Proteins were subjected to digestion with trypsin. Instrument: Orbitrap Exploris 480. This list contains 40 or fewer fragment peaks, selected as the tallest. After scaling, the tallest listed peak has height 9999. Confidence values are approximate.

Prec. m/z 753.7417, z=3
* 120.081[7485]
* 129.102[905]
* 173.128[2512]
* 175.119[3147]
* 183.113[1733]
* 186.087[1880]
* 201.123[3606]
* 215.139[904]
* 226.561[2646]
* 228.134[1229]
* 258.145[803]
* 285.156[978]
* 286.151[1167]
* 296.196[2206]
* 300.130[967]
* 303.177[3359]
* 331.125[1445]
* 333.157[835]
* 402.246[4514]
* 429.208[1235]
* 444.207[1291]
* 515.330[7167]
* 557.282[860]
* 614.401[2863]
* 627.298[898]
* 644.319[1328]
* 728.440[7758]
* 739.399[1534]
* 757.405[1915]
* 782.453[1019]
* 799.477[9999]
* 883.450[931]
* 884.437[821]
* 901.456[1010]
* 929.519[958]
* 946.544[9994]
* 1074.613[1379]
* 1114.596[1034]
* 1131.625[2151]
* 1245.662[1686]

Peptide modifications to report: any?
No, there is none to report.

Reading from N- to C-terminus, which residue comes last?
The residue is arginine (R).

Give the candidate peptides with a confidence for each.
VTLSENISGLNGQFANVLVQR
ID confidence: near certain

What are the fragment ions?
120.081: immonium F | 173.128: a2 | 175.119: y1 | 183.113: b2-H2O | 186.087: internal GQ | 201.123: b2 | 215.139: internal TL | 228.134: internal NI | 258.145: internal ISG | 285.156: internal GLN | 286.151: y2-NH3 | 296.196: b3-H2O | 300.130: internal NGQ | 303.177: y2 | 331.125: internal SEN | 333.157: internal GQF | 402.246: y3 | 444.207: internal LSEN | 515.330: y4 | 614.401: y5 | 627.298: b6-NH3 | 644.319: b6 | 728.440: y6 | 739.399: b7-H2O | 757.405: b7 | 782.453: y7-NH3 | 799.477: y7 | 883.450: b9-H2O | 884.437: b9-NH3 | 901.456: b9 | 929.519: y8-NH3 | 946.544: y8 | 1074.613: y9 | 1114.596: y10-NH3 | 1131.625: y10 | 1245.662: y11

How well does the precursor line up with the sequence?
Theory gives m/z 753.7412; the error is then +0.6 ppm.

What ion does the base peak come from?
mz=799.477; ion=y7; description=the last 7 residues (ANVLVQR), charge 1+

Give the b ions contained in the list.
b2, b6, b7 and b9.